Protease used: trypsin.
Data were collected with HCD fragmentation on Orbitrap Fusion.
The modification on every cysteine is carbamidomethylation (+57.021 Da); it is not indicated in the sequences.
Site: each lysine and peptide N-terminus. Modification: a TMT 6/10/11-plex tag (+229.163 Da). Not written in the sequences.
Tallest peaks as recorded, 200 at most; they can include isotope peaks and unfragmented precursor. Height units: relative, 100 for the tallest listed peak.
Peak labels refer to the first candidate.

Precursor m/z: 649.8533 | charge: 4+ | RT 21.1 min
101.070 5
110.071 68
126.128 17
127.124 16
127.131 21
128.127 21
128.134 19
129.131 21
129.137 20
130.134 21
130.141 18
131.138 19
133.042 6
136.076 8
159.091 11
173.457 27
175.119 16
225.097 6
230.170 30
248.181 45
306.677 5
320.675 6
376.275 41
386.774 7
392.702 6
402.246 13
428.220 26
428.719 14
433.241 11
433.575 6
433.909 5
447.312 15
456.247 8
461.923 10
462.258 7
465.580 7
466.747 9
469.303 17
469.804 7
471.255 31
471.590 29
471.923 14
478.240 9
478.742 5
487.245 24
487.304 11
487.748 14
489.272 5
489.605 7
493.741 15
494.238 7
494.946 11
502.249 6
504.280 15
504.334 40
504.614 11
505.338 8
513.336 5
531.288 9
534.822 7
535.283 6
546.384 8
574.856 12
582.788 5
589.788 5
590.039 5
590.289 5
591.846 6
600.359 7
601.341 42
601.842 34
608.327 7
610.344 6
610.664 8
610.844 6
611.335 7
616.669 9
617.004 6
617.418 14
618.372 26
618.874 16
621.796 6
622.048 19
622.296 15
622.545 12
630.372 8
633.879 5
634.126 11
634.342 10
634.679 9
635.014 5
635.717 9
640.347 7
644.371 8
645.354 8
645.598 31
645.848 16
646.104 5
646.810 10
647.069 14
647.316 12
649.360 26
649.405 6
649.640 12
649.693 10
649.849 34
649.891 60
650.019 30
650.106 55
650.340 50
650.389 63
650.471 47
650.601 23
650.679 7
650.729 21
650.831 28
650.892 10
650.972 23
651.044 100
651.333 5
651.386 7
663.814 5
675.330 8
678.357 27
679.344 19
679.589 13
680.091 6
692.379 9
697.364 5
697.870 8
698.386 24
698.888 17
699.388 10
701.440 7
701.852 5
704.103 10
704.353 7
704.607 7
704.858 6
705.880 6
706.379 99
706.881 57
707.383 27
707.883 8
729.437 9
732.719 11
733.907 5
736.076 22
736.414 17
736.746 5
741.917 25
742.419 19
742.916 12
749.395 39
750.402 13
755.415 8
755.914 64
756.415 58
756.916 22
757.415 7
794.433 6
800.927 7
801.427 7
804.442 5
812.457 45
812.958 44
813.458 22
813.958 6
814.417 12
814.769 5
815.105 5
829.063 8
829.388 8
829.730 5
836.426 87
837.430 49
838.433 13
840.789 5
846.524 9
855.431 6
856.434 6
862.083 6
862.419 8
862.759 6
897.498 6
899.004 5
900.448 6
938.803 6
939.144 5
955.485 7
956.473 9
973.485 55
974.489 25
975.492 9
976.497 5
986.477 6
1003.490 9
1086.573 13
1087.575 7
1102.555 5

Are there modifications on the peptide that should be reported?
No reportable modification.

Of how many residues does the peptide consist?
19 amino acid residues.

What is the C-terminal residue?
Arginine (R)

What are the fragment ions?
175.119 (y1); 402.246 (y4); 531.288 (y5); 678.357 (y6); 749.395 (y7); 836.426 (y8); 973.485 (y9); 487.245 (y9++); 1086.573 (y10); 469.303 (b4++); 534.822 (b5++); 591.846 (b6++); 433.241 (b7+++); 706.379 (b8++); 471.255 (b8+++); 755.914 (b9++); 504.280 (b9+++); 812.457 (b10++); 616.669 (b12+++); 640.347 (b13+++); 478.240 (y9-H2O++); 697.870 (b8-NH3++); 645.354 (precursor-H2O++++); 645.598 (precursor-NH3++++); 649.849 (precursor++++); 225.097 (HS internal); 110.071 (imm H); 230.170 (whole tag); 126.128 (tag reporter); 127.124 (tag reporter); 127.131 (tag reporter); 128.127 (tag reporter); 128.134 (tag reporter); 129.131 (tag reporter); 129.137 (tag reporter); 130.134 (tag reporter); 130.141 (tag reporter); 131.138 (tag reporter); 433.575 (b7+++ iso1); 433.909 (b7+++ iso2); 469.804 (b4++ iso1); 471.590 (b8+++ iso1); 471.923 (b8+++ iso2); 478.742 (y9-H2O++ iso1); 487.748 (y9++ iso1); 504.614 (b9+++ iso1); 617.004 (b12+++ iso1); 645.848 (precursor-NH3++++ iso1); 646.104 (precursor-NH3++++ iso2); 650.106 (precursor++++ iso1); 706.881 (b8++ iso1); 707.383 (b8++ iso2); 707.883 (b8++ iso3); 750.402 (y7 iso1); 756.415 (b9++ iso1); 756.916 (b9++ iso2); 757.415 (b9++ iso3); 812.958 (b10++ iso1); 813.458 (b10++ iso2); 813.958 (b10++ iso3); 837.430 (y8 iso1); 838.433 (y8 iso2); 974.489 (y9 iso1); 975.492 (y9 iso2); 976.497 (y9 iso3); 1087.575 (y10 iso1)

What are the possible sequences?
  KNVHMNDNVLHSAFEVGAR (prob. 99%)

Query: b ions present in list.
b4, b5, b6, b7, b8, b9, b10, b12 and b13.

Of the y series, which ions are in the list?
y1, y4, y5, y6, y7, y8, y9 and y10.